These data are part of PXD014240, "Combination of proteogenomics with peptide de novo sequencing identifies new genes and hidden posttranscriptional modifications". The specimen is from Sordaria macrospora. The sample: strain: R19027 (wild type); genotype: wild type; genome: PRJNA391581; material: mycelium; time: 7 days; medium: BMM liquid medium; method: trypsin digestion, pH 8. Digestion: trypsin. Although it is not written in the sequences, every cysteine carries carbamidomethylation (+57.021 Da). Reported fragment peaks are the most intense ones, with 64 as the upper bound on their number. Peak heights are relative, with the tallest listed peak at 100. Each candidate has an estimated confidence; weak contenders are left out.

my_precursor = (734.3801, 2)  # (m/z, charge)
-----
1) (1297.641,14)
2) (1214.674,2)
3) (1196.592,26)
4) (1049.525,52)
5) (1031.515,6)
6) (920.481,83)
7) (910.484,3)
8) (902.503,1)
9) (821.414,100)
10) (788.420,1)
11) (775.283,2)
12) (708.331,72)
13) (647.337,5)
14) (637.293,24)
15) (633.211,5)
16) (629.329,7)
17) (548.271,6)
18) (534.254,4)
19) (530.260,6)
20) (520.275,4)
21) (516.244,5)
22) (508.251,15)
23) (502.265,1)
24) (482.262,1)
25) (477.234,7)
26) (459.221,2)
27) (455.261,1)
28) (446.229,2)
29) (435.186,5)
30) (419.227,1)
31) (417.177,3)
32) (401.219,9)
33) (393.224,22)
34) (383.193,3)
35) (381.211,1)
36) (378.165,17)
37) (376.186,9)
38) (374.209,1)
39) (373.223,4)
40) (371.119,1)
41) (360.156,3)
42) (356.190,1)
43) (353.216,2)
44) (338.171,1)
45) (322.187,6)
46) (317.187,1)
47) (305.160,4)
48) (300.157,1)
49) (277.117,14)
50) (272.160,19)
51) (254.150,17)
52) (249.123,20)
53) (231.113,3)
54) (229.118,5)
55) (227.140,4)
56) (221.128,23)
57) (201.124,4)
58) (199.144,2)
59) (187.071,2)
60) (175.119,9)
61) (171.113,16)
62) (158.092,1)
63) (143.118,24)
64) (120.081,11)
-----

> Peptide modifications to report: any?
No, nothing to report.

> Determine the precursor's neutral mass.
1466.746 Da, found by subtracting 1.00728 from the m/z and multiplying the difference by 2.

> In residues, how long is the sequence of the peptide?
It has 13 residues.

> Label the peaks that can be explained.
y1 = 175.119 | y2 = 322.187 | y3 = 393.224 | y4 = 508.251 | y5 = 637.293 | y6 = 708.331 | y7 = 821.414 | y8 = 920.481 | y9 = 1049.525 | y10 = 1196.592 | y11 = 1297.641 | b2 = 171.113 | b3 = 272.160 | b4 = 419.227 | b5 = 548.271 | b6 = 647.337 | y1-NH3 = 158.092 | y2-NH3 = 305.160 | y9-H2O = 1031.515 | b3-H2O = 254.150 | b4-H2O = 401.219 | b5-H2O = 530.260 | b6-H2O = 629.329 | a2 = 143.118 | a5 = 520.275 | DA internal = 187.071 | EV-CO internal = 201.124 | TF-CO internal = 221.128 | EV internal = 229.118 | TF-H2O internal = 231.113 | TF internal = 249.123 | FE internal = 277.117 | TFE-H2O internal = 360.156 | FEV internal = 376.186 | TFE internal = 378.165 | TFEV internal = 477.234 | F immonium = 120.081

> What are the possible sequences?
GITFEVIAEDAFR, 99%

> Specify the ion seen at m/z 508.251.
The peak at m/z 508.251 is y4: the last 4 residues (DAFR), charge 1+.